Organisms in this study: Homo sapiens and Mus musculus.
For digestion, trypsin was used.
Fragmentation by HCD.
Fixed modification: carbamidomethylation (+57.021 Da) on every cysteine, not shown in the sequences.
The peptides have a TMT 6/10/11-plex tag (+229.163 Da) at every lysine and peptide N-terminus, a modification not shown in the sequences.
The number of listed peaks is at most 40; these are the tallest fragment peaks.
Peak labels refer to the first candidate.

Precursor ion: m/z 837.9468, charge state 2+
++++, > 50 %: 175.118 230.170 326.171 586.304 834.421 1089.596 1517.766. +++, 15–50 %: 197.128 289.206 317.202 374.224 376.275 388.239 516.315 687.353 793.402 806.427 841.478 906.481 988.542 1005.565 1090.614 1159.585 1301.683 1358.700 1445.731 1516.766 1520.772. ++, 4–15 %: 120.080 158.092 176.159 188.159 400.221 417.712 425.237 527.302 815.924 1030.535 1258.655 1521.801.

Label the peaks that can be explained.
230.170 whole tag | 586.304 b4 | 834.421 b6 | 1089.596 y9 | 175.118 y1 | 326.171 internal PVE | 516.315 y4 | 841.478 y7 | 687.353 b5 | 317.202 b1 | 1159.585 b9 | 374.224 b2 | 806.427 a6 | 1358.700 y12 | 988.542 y8 | 197.128 internal PV | 1301.683 y11 | 289.206 a1 | 1258.655 b10 | 400.221 y3-NH3 | 1030.535 b8 | 158.092 y1-NH3 | 425.237 internal PVEV | 120.080 immonium F

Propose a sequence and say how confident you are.
SGPDTFPVEVLER
Reliability: confident

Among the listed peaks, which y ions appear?
y1, y4, y7, y8, y9, y11 and y12.